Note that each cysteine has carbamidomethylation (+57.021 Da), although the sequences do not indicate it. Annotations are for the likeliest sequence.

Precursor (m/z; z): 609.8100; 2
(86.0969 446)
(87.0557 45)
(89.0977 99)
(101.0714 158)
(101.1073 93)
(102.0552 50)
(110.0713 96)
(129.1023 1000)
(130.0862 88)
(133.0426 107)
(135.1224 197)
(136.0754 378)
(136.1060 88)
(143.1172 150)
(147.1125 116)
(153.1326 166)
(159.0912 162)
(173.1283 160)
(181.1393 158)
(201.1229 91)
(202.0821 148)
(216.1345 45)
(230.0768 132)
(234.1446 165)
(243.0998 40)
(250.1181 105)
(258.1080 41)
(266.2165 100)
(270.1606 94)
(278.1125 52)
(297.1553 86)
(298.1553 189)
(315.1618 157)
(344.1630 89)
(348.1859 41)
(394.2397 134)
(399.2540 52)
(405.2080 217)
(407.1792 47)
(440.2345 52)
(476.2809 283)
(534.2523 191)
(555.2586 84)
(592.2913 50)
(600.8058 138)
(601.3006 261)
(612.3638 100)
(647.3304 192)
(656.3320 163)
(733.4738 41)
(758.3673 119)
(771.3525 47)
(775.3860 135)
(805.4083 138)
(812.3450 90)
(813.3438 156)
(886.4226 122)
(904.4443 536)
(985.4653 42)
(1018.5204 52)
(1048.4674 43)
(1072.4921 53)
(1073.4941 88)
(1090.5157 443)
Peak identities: 86.0969 [immonium L/I], 87.0557 [immonium N], 101.0714 [immonium Q], 101.1073 [a1], 102.0552 [immonium E], 129.1023 [y1-H2O], 130.0862 [y1-NH3], 147.1125 [y1], 159.0912 [immonium W], 202.0821 [NS internal], 216.1345 [y2-H2O], 234.1446 [y2], 258.1080 [EQ internal], 298.1553 [b2-NH3], 315.1618 [y6-H2O^2+], 348.1859 [y3], 405.2080 [y4], 534.2523 [y5], 555.2586 [b4-NH3], 600.8058 [parent-H2O^2+], 601.3006 [parent-NH3^2+], 647.3304 [y6], 758.3673 [y7-NH3], 775.3860 [y7], 886.4226 [y8-H2O], 904.4443 [y8], 985.4653 [b8], 1072.4921 [b9], 1073.4941 [y9-NH3], 1090.5157 [y9]
Top hit: KWEQIEGNSK, firm, 99%
Modified residues: none | Mass error: +1.1 ppm | Intensity explained: 59% | Backbone bonds with an ion: 9 of 9 | Source protein: Polypeptide N-acetylgalactosaminyltransferase 2 (GALNT2, Q10471) | Residues: 521-530 | Measured neutral mass: 1217.605 Da | Order not shown by the fragments: none

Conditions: The sample under study is from Homo sapiens. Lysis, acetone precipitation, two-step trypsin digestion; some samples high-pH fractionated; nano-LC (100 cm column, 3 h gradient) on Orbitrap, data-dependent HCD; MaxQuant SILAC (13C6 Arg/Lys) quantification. Experimental condition: strain: HCA2-hTert; material: primary fibroblasts; genotype: ATG7 knockout; treatment: heavy SILAC labeling (13C6 Arg, 13C6 Lys); time: 4 days of labeling; medium: SILAC MEM with 15% dialyzed FBS; setting: confluent quiescent culture. The fragments were produced by HCD.